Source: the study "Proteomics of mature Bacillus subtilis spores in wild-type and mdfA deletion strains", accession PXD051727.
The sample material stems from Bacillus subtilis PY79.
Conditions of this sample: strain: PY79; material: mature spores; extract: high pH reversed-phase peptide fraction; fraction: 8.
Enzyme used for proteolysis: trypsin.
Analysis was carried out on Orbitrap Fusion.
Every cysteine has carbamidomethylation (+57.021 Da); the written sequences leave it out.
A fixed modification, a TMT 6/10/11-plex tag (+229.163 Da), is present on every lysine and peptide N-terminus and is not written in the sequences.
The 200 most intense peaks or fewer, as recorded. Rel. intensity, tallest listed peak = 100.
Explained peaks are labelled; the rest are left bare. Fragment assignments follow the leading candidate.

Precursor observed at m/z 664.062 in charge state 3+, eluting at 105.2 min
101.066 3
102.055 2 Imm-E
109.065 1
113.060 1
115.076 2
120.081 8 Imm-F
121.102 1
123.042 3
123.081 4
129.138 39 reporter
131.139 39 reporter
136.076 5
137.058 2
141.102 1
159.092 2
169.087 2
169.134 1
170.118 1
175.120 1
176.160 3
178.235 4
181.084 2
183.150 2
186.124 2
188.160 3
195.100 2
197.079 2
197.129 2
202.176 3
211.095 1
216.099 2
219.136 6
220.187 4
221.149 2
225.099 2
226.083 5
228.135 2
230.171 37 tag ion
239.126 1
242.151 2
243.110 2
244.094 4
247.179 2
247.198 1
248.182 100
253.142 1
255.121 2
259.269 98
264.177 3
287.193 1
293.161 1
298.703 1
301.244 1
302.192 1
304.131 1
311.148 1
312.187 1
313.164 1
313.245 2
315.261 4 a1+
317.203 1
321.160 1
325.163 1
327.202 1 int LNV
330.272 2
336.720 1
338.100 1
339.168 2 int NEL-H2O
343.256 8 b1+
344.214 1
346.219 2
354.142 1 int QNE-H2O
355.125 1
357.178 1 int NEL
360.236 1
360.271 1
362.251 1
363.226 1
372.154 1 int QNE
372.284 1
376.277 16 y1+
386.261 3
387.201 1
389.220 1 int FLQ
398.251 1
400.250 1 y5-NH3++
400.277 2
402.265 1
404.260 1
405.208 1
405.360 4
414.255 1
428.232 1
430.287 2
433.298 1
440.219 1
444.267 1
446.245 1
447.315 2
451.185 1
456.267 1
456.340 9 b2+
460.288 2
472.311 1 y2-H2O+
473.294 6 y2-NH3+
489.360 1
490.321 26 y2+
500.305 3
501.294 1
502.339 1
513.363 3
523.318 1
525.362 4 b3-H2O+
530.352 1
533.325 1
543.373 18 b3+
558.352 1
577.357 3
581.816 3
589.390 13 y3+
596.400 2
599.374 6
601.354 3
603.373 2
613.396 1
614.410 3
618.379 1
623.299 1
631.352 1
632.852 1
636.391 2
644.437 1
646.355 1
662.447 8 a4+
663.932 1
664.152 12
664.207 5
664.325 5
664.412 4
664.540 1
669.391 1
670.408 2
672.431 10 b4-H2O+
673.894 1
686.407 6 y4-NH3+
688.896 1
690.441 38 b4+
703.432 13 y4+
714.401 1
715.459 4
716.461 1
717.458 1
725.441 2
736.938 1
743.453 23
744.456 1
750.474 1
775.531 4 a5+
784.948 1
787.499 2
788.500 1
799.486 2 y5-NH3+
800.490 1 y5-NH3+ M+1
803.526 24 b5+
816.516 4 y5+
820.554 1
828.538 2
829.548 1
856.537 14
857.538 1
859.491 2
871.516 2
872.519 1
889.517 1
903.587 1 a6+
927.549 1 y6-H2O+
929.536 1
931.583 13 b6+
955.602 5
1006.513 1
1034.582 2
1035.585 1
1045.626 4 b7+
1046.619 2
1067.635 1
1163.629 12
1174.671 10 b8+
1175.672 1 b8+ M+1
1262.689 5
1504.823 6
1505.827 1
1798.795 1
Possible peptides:
1) LISFLQNELNVNK | 99%
Chemical formula: C85[13C]8H154N20[15N]2O25
Theoretical neutral mass: 1989.1665 Da
Share of listed intensity explained: 42%
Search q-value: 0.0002
From protein: Isocitrate dehydrogenase [NADP] (icd, P39126)
Position in protein: 166-178
Species: Bacillus subtilis
Residues whose order the peaks leave open: none